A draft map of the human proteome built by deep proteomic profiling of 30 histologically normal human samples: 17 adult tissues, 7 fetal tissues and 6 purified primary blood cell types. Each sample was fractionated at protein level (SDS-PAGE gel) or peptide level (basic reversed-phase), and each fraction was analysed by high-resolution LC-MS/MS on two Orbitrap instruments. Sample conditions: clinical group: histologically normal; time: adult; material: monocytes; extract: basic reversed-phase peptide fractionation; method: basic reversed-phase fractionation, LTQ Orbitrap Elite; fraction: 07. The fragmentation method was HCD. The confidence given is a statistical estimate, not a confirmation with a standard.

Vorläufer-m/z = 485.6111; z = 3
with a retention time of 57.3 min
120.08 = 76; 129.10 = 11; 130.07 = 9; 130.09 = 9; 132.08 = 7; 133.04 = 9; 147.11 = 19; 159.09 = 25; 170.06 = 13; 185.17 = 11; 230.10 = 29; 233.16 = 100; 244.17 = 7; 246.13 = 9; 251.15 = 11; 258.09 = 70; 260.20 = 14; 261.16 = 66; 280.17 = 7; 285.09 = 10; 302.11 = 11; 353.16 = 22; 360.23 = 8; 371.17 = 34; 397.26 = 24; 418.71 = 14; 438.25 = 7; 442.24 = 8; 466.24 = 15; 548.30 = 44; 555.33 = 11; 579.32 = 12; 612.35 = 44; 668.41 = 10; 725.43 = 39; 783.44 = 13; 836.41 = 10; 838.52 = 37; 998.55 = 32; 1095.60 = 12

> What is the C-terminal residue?
The residue is lysine (K).

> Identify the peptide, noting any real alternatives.
FLVPC[Carbamidomethyl]LLSQHLK
Reliability: 0.99

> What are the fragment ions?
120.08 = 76 [immonium F]; 129.10 = 11 [y1-H2O]; 130.07 = 9 [none]; 130.09 = 9 [y1-NH3]; 132.08 = 7 [none]; 133.04 = 9 [immonium C(cam)]; 147.11 = 19 [y1]; 159.09 = 25 [none]; 170.06 = 13 [none]; 185.17 = 11 [none]; 230.10 = 29 [int(PC[Carbamidomethyl]-CO)]; 233.16 = 100 [a2]; 244.17 = 7 [none]; 246.13 = 9 [none]; 251.15 = 11 [int(HL)]; 258.09 = 70 [int(PC[Carbamidomethyl])]; 260.20 = 14 [y2]; 261.16 = 66 [b2]; 280.17 = 7 [none]; 285.09 = 10 [none]; 302.11 = 11 [none]; 353.16 = 22 [int(SQH)]; 360.23 = 8 [b3]; 371.17 = 34 [int(PC[Carbamidomethyl]L)]; 397.26 = 24 [y3]; 418.71 = 14 [none]; 438.25 = 7 [none]; 442.24 = 8 [none]; 466.24 = 15 [int(LSQH)]; 548.30 = 44 [y9^2]; 555.33 = 11 [none]; 579.32 = 12 [none]; 612.35 = 44 [y5]; 668.41 = 10 [none]; 725.43 = 39 [y6]; 783.44 = 13 [none]; 836.41 = 10 [none]; 838.52 = 37 [y7]; 998.55 = 32 [y8]; 1095.60 = 12 [y9]